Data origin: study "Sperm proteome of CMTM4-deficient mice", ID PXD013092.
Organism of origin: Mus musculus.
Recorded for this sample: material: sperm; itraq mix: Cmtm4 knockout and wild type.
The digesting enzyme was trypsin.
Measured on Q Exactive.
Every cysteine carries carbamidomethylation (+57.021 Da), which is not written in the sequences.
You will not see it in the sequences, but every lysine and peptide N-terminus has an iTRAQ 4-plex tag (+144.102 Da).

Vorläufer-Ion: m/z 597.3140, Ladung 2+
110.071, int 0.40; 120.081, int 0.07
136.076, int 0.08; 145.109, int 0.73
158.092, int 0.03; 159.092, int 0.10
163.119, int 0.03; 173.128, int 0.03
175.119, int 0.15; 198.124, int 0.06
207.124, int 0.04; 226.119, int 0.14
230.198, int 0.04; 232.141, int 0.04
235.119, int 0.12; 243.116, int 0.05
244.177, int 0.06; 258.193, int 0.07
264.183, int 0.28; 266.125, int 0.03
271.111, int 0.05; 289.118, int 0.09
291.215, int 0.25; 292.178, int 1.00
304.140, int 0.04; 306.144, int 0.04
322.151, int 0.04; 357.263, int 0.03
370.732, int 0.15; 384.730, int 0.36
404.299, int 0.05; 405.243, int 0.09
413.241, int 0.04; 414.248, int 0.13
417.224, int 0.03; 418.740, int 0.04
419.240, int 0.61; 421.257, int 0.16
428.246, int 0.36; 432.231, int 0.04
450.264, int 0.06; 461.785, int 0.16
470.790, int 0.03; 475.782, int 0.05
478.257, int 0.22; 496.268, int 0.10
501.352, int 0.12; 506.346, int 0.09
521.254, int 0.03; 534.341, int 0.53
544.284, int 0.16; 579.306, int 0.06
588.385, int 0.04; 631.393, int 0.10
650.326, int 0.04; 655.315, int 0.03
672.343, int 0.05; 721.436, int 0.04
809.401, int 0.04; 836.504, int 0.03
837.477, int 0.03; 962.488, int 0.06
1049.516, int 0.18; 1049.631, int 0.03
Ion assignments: 145.109: cleaved tag, 158.092: y1-NH3, 159.092: immonium W, 175.119: y1, 232.141: b1, 414.248: b3-H2O, 962.488: y7
Suggested sequence: SSLCQLWR (confidence 90%)
PTMs: only the fixed ones | Monoisotopic mass: 1192.6145 Da | Precursor mass error: -0.9 ppm | Share of listed intensity explained: 15% | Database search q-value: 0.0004 | Source protein: Uncharacterized aarF domain-containing protein kinase 5 (Adck5, Q80V03) | Position in protein: 395-402 | Species: Mus musculus | Precursor neutral mass: 1192.613 Da | Order taken from the database: S2-W7